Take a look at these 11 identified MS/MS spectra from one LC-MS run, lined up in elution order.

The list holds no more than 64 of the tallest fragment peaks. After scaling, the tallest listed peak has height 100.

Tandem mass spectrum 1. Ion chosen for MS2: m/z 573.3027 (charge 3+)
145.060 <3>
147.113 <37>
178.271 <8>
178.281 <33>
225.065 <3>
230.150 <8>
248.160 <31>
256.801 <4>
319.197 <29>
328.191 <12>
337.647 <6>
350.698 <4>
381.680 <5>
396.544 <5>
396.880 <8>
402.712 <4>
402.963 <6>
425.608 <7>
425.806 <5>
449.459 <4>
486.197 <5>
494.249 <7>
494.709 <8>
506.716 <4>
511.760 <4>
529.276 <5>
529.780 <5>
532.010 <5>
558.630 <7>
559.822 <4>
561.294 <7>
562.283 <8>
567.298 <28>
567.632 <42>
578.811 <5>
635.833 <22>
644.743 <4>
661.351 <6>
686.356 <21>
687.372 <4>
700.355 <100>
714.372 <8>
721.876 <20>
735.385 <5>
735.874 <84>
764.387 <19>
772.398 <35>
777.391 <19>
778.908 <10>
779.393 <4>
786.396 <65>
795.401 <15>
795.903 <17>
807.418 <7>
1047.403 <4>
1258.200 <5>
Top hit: SGSGRVRQTQVNEATK
Match confidence: high
Also possible: nothing close
Error: -0.3 ppm
Peaks accounted for: b2 (145.060), y1 (147.113), y2-H2O (230.150), y2 (248.160), y3 (319.197), b7++ (350.698), b10++ (529.276), b10++ iso1 (529.780), y5 (562.283), prec-H2O+++ (567.298), prec-NH3+++ (567.632), b11++ (578.811), b12++ (635.833), y6 (661.351), b13++ (700.355), b14++ (735.874), b15-H2O++ (777.391), y14-NH3++ (778.908), b15++ (786.396), y15-NH3++ (807.418)

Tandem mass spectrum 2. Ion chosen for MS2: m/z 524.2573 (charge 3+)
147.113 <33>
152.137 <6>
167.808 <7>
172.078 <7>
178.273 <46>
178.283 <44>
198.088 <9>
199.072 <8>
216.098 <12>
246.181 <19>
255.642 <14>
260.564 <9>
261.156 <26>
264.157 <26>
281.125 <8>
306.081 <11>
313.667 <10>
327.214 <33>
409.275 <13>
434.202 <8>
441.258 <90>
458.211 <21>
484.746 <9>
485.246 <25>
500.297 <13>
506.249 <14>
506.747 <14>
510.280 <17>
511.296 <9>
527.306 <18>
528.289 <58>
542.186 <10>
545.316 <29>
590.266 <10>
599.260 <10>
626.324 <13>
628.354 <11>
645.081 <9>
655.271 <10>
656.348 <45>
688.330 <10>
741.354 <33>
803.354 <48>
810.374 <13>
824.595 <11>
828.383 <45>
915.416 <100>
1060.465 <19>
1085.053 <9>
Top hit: RGLNSQSSDDHLNK
Match confidence: high
Also possible: nothing close
Error: +0.3 ppm
Peaks accounted for: y1 (147.113), internal-SQ-H2O (198.088), internal-SQ (216.098), b5-H2O++ (255.642), y2 (261.156), y5++ (313.667), b3 (327.214), b4 (441.258), y8++ (458.211), a5 (500.297), b5-H2O (510.280), y4 (511.296), b5 (528.289), b11-H2O++ (590.266), b11++ (599.260), y5 (626.324), a6 (628.354), b6 (656.348), y6 (741.354), y7-H2O (810.374), y7 (828.383), y8 (915.416), b10 (1060.465)

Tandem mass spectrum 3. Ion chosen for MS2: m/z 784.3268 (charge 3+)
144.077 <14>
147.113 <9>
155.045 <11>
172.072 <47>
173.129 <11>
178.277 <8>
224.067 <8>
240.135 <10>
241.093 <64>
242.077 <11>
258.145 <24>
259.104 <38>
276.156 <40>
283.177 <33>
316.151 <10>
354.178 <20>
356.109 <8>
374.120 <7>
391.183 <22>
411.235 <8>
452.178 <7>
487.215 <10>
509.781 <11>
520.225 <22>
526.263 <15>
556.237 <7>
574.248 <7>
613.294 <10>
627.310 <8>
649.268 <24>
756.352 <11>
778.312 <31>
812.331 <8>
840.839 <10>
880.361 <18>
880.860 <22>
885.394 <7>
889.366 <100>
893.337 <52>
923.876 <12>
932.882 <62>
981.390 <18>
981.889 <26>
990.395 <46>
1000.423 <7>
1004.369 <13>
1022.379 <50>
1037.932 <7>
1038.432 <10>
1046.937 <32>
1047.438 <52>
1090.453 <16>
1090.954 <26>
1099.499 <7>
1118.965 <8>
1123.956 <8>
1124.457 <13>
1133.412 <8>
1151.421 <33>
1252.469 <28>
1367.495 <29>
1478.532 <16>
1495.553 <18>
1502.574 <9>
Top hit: NGSLDSPGKQDTEEDEEEDEK
Match confidence: high
Also possible: nothing close
Error: +0.7 ppm
Protein match: Nuclear migration protein nudC (NUDC, Q9Y266)
Position in protein: 134-154
Protein's organism: Homo sapiens
Peaks accounted for: a2 (144.077), y1 (147.113), b2-NH3 (155.045), b2 (172.072), b3-H2O (241.093), b3-NH3 (242.077), y2-H2O (258.145), b3 (259.104), y2 (276.156), internal-PGK (283.177), internal-SLD (316.151), b4-H2O (354.178), internal-EED-H2O (356.109), internal-EED (374.120), y3 (391.183), internal-PGKQ (411.235), b5 (487.215), y4 (520.225), internal-PGKQD (526.263), b6-H2O (556.237), b6 (574.248), internal-PGKQDT (627.310), y5 (649.268), y6 (778.312), y13++ (812.331), y14++ (840.839), y15-H2O++ (880.361), y15-NH3++ (880.860), y15++ (889.366), y7 (893.337), y16-H2O++ (923.876), y16++ (932.882), y17-H2O++ (981.390), y17-NH3++ (981.889), y17++ (990.395), y8-H2O (1004.369), y8 (1022.379), y18-H2O++ (1037.932), y18-H2O++ iso1 (1038.432), y18++ (1046.937), y18++ iso1 (1047.438), y19++ (1090.453), y19++ iso1 (1090.954), b11 (1099.499), y20++ (1118.965), y9-H2O (1133.412), y9 (1151.421), y10 (1252.469), y11 (1367.495), y12-NH3 (1478.532), y12 (1495.553)

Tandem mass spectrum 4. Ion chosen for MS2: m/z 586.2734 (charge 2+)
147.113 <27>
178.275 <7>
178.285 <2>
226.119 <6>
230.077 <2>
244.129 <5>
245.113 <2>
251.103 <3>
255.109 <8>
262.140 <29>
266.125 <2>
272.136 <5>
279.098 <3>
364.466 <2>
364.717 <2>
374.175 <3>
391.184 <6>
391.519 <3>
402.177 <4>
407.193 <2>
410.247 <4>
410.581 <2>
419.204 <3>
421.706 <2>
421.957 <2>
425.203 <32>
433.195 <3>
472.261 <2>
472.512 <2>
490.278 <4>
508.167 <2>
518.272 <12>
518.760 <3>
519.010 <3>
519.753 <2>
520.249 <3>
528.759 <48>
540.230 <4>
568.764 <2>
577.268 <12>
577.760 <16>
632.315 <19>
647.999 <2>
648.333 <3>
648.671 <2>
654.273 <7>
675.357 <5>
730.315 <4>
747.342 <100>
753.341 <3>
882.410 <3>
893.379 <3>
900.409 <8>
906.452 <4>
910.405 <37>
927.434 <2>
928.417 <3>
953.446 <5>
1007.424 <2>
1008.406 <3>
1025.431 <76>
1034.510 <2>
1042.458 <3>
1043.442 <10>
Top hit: DRFVNDYDK
Match confidence: high
Also possible: nothing close
Error: +1.4 ppm
Peaks accounted for: y1 (147.113), internal-ND (230.077), y2-H2O (244.129), y2-NH3 (245.113), internal-DY-CO (251.103), b2-NH3 (255.109), y2 (262.140), b2 (272.136), internal-DY (279.098), b6++ (374.175), b3-NH3 (402.177), y3-H2O (407.193), b3 (419.204), y3 (425.203), a4 (490.278), internal-NDYD (508.167), b4 (518.272), y8-H2O++ (519.753), y8-NH3++ (520.249), y8++ (528.759), y4 (540.230), prec-H2O++ (577.268), prec-NH3++ (577.760), b5 (632.315), y5 (654.273), b6-NH3 (730.315), b6 (747.342), y6 (753.341), a7 (882.410), b7-NH3 (893.379), y7 (900.409), b7 (910.405), b8-H2O (1007.424), b8-NH3 (1008.406), b8 (1025.431)

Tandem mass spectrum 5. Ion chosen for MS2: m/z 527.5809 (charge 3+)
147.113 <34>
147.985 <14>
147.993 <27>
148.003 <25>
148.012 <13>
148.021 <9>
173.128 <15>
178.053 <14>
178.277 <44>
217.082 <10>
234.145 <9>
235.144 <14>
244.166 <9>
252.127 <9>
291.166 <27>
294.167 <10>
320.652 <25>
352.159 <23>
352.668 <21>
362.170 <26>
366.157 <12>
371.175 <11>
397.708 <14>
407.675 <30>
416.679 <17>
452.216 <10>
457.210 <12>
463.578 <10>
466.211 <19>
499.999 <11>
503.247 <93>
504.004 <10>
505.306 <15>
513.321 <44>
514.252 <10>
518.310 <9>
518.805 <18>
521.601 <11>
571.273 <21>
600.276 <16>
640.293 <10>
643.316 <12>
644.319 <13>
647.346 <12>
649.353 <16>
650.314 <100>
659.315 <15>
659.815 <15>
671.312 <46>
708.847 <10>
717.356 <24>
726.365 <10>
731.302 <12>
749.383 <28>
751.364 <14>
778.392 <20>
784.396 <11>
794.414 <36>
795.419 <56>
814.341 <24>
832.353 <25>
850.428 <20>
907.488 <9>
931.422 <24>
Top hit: RHGYGC(cam)TVFPDGSK
Match confidence: high
Also possible: nothing close
Error: +0.4 ppm
Peaks accounted for: y1 (147.113), y2 (234.145), y5++ (252.127), y3 (291.166), b2 (294.167), b6++ (366.157), b7-H2O++ (407.675), b7++ (416.679), b8-H2O++ (457.210), b8++ (466.211), y5 (503.247), b4 (514.252), b5 (571.273), y6 (650.314), b6 (731.302), y7 (749.383), b7-H2O (814.341), b7 (832.353), y8 (850.428), b8 (931.422)

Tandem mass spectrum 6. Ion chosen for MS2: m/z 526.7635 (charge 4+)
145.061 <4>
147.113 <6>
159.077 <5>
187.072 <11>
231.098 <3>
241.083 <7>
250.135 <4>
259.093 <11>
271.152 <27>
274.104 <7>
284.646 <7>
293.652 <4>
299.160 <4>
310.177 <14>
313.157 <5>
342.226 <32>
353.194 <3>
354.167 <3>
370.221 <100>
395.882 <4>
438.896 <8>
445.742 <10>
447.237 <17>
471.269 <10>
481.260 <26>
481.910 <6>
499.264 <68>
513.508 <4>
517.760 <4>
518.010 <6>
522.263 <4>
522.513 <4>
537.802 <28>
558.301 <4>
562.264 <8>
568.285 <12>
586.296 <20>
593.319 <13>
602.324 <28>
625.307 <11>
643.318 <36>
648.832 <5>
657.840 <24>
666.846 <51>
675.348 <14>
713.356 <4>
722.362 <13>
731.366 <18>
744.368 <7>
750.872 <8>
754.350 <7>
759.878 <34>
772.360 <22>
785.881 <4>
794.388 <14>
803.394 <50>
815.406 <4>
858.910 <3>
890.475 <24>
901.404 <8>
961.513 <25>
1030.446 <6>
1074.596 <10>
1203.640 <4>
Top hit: RNVESGEEELASKLDHYK
Match confidence: high
Also possible: nothing close
Error: +0.8 ppm
Protein match: Serine/threonine-protein phosphatase PGAM5, mitochondrial (PGAM5, Q96HS1)
Position in protein: 76-93
Protein's organism: Homo sapiens
Peaks accounted for: internal-SG (145.061), y1 (147.113), internal-AS (159.077), internal-GE (187.072), internal-EE-CO (231.098), internal-EE-H2O (241.083), b4++ (250.135), internal-EE (259.093), b2 (271.152), internal-ESG (274.104), b5-H2O++ (284.646), b5++ (293.652), y2 (310.177), b6-H2O++ (313.157), a3 (342.226), b3-NH3 (353.194), b3 (370.221), y7++ (445.742), y3 (447.237), a4 (471.269), y8++ (481.260), b4 (499.264), prec-H2O++++ (522.263), prec-NH3++++ (522.513), y9++ (537.802), a5 (558.301), y4 (562.264), b5-H2O (568.285), b5 (586.296), y10-H2O++ (593.319), y10++ (602.324), b6-H2O (625.307), b6 (643.318), y11-H2O++ (657.840), y11++ (666.846), y5 (675.348), y12-H2O++ (722.362), y12++ (731.366), a7 (744.368), y13-H2O++ (750.872), b7-H2O (754.350), y13++ (759.878), b7 (772.360), y14-H2O++ (794.388), y14++ (803.394), y15-H2O++ (858.910), y7 (890.475), b8 (901.404), y8 (961.513), b9 (1030.446), y9 (1074.596), y10 (1203.640)

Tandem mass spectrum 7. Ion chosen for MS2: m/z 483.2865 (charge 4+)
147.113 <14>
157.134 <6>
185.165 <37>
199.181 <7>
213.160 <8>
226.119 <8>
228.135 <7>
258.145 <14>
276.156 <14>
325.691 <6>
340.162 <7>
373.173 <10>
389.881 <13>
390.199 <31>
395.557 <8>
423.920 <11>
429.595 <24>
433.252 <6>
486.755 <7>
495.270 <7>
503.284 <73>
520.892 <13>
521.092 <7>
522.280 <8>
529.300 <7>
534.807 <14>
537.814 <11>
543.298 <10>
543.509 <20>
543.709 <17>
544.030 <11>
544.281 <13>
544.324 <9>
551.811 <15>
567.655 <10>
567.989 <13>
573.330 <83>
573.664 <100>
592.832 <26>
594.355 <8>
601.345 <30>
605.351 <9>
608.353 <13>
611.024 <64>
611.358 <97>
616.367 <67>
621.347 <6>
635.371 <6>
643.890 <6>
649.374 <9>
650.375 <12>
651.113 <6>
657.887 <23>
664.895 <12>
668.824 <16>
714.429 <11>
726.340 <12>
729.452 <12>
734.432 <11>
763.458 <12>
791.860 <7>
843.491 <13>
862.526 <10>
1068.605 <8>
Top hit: VLHRDLKPQNLLINEK
Match confidence: high
Also possible: nothing close
Error: +0.5 ppm
Protein match: Cyclin-dependent kinase 17 (CDK17, Q00537)
Position in protein: 309-324
Protein's organism: Homo sapiens
Peaks accounted for: y1 (147.113), a2 (185.165), b2 (213.160), internal-PQ (226.119), internal-NL (228.135), y2-H2O (258.145), y2 (276.156), internal-PQN (340.162), y3-NH3 (373.173), y3 (390.199), y4 (503.284), internal-LHRD (522.280), y9++ (534.807), b9++ (544.324), y14+++ (573.330), y14+++ iso1 (573.664), b10-NH3++ (592.832), b10++ (601.345), y15+++ (611.024), y15+++ iso1 (611.358), y5 (616.367), b5 (621.347), b11-NH3++ (649.374), b11++ (657.887), b12++ (714.429), y6 (729.452), b6 (734.432), y7 (843.491), b7 (862.526), y9 (1068.605)

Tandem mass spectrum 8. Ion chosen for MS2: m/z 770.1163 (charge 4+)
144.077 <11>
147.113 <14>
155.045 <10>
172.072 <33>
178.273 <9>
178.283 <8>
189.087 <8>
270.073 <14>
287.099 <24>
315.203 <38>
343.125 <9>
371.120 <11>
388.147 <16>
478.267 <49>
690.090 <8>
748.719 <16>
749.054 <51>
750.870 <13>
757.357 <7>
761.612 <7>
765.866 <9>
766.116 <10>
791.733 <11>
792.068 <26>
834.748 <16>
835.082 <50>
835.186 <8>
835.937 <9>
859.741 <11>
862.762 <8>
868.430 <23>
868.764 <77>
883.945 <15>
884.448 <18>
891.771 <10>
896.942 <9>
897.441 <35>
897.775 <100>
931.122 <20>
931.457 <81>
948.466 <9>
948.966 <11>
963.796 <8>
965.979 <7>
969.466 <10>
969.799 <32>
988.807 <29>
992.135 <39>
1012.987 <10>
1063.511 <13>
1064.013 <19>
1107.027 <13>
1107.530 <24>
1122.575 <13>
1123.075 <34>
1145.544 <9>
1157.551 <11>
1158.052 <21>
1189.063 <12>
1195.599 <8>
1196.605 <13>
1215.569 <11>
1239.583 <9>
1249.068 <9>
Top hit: NGDTSTEEPMLNVQRIRMEPWDYPAK
Match confidence: fairly high
Also possible: nothing close
Error: -0.7 ppm
Protein match: Small ribosomal subunit protein mS34 (MRPS34, P82930)
Position in protein: 181-206
Protein's organism: Homo sapiens
Peaks accounted for: a2 (144.077), y1 (147.113), b2-NH3 (155.045), b2 (172.072), b3-NH3 (270.073), b3 (287.099), y3 (315.203), b4-NH3 (371.120), b4 (388.147), y4 (478.267), y18+++ (748.719), prec-NH3++++ (765.866), prec-NH3++++ iso1 (766.116), y19+++ (791.733), y19+++ iso1 (792.068), y20+++ (834.748), y21+++ (868.430), y22+++ (897.441), y22+++ iso1 (897.775), y23+++ (931.122), y24+++ (969.466), y24+++ iso1 (969.799), y18++ (1122.575), y18++ iso1 (1123.075)

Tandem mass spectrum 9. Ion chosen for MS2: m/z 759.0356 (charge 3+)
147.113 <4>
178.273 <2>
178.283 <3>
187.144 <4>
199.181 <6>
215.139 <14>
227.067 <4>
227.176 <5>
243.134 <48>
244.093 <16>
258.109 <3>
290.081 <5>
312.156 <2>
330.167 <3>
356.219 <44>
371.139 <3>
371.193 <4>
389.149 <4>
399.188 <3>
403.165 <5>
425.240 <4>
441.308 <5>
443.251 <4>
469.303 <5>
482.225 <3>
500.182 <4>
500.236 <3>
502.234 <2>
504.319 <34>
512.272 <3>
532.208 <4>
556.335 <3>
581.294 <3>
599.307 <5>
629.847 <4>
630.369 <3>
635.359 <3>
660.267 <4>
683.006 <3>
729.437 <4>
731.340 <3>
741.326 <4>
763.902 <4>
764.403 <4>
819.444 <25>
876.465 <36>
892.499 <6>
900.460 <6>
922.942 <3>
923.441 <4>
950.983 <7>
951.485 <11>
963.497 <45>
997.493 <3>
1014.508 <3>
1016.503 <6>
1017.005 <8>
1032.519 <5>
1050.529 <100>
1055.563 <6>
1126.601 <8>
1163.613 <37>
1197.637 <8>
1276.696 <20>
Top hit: DQMTC(cam)LDTLAAYYVQQARK
Match confidence: fairly high
Also possible: nothing close
Error: +3.4 ppm
Peaks accounted for: y1 (147.113), b2-NH3 (227.067), b2 (244.093), y5 (630.369), y6 (729.437), y13++ (763.902), y13++ iso1 (764.403), y7 (892.499), y15++ (900.460), y16++ (950.983), y16++ iso1 (951.485), y17++ (1016.503), y17++ iso1 (1017.005), y8 (1055.563), y9 (1126.601), y10 (1197.637)
Looks chimeric with: LELLSSGPSMPFIK [z=2] - b2 (243.134), b3 (356.219), b4 (469.303), y4 (504.319), b5 (556.335), y5 (635.359), y7 (819.444), y8 (876.465), y9 (963.497), y10 (1050.529), y11 (1163.613), y12 (1276.696)

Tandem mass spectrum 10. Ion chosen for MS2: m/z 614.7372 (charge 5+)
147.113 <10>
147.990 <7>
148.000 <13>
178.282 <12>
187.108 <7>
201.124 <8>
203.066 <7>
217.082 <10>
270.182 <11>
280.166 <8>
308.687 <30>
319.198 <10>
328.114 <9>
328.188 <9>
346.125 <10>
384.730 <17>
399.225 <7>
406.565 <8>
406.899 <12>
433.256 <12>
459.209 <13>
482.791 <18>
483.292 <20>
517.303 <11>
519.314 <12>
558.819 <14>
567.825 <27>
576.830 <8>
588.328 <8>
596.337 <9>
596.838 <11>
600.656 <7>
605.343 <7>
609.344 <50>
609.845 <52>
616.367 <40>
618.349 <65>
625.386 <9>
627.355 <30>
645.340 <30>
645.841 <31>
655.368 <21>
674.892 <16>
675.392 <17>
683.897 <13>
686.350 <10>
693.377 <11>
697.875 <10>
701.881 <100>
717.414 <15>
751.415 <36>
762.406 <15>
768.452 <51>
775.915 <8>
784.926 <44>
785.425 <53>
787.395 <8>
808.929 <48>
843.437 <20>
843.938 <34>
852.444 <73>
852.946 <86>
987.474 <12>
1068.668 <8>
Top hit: FRTLHLPVSTTLSDVLDRVSDTPSITAK
Match confidence: high
Also possible: nothing close
Error: -0.3 ppm
Peaks accounted for: y1 (147.113), internal-VS (187.108), y2-NH3 (201.124), internal-SD (203.066), internal-DT (217.082), y6++ (308.687), y3 (319.198), b5++ (328.188), b6++ (384.730), internal-TPSI (399.225), b7++ (433.256), b8++ (482.791), b8++ iso1 (483.292), b9-H2O++ (517.303), y5 (519.314), b10-H2O++ (567.825), b10++ (576.830), y6 (616.367), b11-H2O++ (618.349), b11++ (627.355), y12++ (645.340), y12++ iso1 (645.841), b5 (655.368), b12-H2O++ (674.892), b12-H2O++ iso1 (675.392), b12++ (683.897), y13++ (701.881), y7 (717.414), y14++ (751.415), b6 (768.452), b14-H2O++ (775.915), b14++ (784.926), b14++ iso1 (785.425), y15++ (808.929), y16-H2O++ (843.437), y16-NH3++ (843.938), y16++ (852.444), y16++ iso1 (852.946)

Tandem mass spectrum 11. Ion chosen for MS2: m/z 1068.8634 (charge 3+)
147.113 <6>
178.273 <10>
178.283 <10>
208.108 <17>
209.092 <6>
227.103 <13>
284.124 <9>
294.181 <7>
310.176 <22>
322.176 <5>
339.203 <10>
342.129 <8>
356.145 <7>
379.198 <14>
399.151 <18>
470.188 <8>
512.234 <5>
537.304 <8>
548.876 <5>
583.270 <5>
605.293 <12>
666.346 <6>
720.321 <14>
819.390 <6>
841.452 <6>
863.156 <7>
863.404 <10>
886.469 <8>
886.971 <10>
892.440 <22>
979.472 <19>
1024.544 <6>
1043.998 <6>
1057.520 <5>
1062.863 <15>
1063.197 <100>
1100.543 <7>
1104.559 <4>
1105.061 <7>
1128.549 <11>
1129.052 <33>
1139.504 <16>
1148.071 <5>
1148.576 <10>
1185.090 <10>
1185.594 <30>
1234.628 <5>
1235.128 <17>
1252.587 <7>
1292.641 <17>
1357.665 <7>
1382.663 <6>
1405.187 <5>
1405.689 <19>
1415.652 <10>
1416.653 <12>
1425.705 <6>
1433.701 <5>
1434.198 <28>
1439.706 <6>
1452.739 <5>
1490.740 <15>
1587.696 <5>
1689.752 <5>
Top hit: QPIGPEDVLGLQRITGDYLC(cam)SPEENIYK
Match confidence: high
Also possible: nothing close
Error: -3.9 ppm
Peaks accounted for: y1 (147.113), b2-H2O (208.108), b2-NH3 (209.092), internal-PE (227.103), internal-GPE (284.124), y2 (310.176), b3-NH3 (322.176), b3 (339.203), internal-PED (342.129), internal-PEE (356.145), b4-NH3 (379.198), internal-GPED (399.151), internal-PEEN (470.188), y4 (537.304), internal-PEENI (583.270), b6-NH3 (605.293), y5 (666.346), b7-NH3 (720.321), b8-NH3 (819.390), b17-H2O++ (886.469), b17-H2O++ iso1 (886.971), y7 (892.440), y8 (979.472), b19-H2O++ (1024.544), prec-H2O+++ (1062.863), prec-NH3+++ (1063.197), b20-H2O++ (1104.559), b20-NH3++ (1105.061), y19++ (1128.549), y9 (1139.504), b21-H2O++ (1148.071), b21-NH3++ (1148.576), y20++ (1185.090), y21++ (1234.628), y10 (1252.587), b25-H2O++ (1382.663), y24++ (1405.187), y11 (1415.652), y11 iso1 (1416.653), y25++ (1433.701), b26-NH3++ (1439.706), y13 (1587.696)

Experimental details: Species in the dataset: Homo sapiens and Mus musculus. Proteins were proteolysed with trypsin. Fragment spectra were generated by HCD and measured on Orbitrap Fusion Lumos.